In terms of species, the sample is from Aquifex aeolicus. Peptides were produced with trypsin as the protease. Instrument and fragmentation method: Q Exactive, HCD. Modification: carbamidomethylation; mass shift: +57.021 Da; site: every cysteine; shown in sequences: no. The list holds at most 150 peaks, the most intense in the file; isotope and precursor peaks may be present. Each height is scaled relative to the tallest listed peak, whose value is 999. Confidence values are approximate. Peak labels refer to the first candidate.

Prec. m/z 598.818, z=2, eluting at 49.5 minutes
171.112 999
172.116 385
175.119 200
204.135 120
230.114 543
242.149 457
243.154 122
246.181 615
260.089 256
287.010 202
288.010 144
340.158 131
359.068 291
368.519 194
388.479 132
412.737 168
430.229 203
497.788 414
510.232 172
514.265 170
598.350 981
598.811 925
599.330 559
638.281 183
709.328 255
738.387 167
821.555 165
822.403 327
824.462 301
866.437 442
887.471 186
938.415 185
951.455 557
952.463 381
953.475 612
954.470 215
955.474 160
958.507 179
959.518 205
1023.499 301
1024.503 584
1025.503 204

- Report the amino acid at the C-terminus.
  Lysine, written K.

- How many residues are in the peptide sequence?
  11 residues long.

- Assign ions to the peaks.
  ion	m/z
y2 +VK	246.181
y7	824.462
y7^2	412.737
y9^2 +GL	497.788
b3 +SDG	260.089
b5 +LH	510.232
b7 +QA	709.328
b8 +I	822.403
b9 +E	951.455
b9+i	952.463

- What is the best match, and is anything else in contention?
  1. SDGLHQAIEVK, 0.99

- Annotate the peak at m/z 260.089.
  It is b3 at m/z 260.089: the first 3 residues (SDG), charge 1+.

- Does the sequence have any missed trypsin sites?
  There are none.